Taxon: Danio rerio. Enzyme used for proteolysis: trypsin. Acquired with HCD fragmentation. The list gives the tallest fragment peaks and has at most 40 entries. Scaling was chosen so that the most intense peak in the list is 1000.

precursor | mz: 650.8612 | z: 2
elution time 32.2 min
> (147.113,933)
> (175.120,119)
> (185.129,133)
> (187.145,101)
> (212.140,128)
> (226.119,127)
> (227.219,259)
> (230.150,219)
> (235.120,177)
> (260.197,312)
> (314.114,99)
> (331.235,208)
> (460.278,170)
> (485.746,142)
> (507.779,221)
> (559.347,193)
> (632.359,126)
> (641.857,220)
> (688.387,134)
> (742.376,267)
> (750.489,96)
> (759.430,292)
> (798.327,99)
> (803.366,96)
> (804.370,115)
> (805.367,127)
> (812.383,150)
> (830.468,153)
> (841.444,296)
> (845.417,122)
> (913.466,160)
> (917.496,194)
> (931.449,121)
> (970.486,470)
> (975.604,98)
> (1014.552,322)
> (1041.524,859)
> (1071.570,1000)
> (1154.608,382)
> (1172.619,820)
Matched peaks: 147.113 (y1 +K), 260.197 (y2 +I), 331.235 (y3 +A), 460.278 (y4 +E), 559.347 (y5 +V), 688.387 (y6 +E), 759.430 (y7 +A), 830.468 (y8 +A), 917.496 (y9 +S), 1014.552 (y10 +P), 507.779 (y10^2), 1071.570 (y11 +G), 1172.619 (y12 +T), 230.150 (b2 +KT), 742.376 (b8), 841.444 (b9 +V), 970.486 (b10 +E), 485.746 (b10^2), 1041.524 (b11 +A), 1154.608 (b12 +I), 212.140 (b2-H2O), 641.857 (parent-H2O^2), 185.129 (AI internal)
Peptide candidates: {"KTGPSAAEVEAIK": 0.99}
Modified residues: none; Elemental formula: C56H97N15O20; Calculated monoisotopic mass: 1299.7034 Da; Matched intensity: 79%; Cleavages seen: 12 of 12; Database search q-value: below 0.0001; From protein: Small nuclear ribonucleoprotein polypeptide A' (snrpa1, F1R300); Precursor neutral mass: 1299.708 Da